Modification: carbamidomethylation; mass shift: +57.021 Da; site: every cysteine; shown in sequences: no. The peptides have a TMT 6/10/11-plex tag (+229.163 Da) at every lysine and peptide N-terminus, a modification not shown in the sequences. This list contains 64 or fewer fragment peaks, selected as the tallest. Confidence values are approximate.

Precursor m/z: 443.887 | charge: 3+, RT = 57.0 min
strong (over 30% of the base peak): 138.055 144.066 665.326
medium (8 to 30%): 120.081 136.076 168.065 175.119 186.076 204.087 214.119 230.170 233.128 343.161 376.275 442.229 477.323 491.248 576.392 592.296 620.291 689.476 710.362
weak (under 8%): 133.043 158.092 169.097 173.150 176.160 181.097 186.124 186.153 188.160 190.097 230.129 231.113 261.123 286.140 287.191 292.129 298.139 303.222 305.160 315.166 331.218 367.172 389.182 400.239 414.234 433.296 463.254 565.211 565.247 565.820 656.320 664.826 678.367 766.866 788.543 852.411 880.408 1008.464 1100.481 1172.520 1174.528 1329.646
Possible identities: {"TCEPYQFR": "confident, 98%"}
Modifications: only the fixed ones
Molecular formula: C56[13C]4H89N14[15N]O17S
Calculated monoisotopic mass: 1328.6386 Da
Explained intensity: 40%
Bonds covered: 6 of 7
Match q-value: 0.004
Protein match: Prolow-density lipoprotein receptor-related protein 1 (LRP1, Q07954)
Residues the ladder does not order: P4-Y5
Marked peaks:
- 120.08: immonium F
- 133.04: immonium C(cam)
- 136.08: immonium Y
- 158.09: y1-NH3
- 175.12: y1
- 230.17: whole tag
- 303.22: a1
- 305.16: y2-NH3
- 331.22: b1
- 463.25: a2
- 491.25: b2
- 592.30: a3
- 620.29: b3
- 665.33: precursor²⁺
- 710.36: y5
- 852.41: a5
- 880.41: b5
- 1008.46: b6
- 1329.65: precursor

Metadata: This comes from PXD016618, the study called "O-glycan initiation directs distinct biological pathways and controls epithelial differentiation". The sample is from Homo sapiens. Sample conditions: run type: fraction series; strain: HaCaT; material: keratinocyte cell line; extract: Jacalin lectin enriched desialylated O-glycopeptides; method: TMT10plex, Orbitrap Fusion, HCD/ETD; mixed conditions: wild type, GALNT1 knockout, GALNT2 knockout, GALNT3 knockout (three clones each); fraction: high pH fraction 3. The proteins underwent trypsin digestion.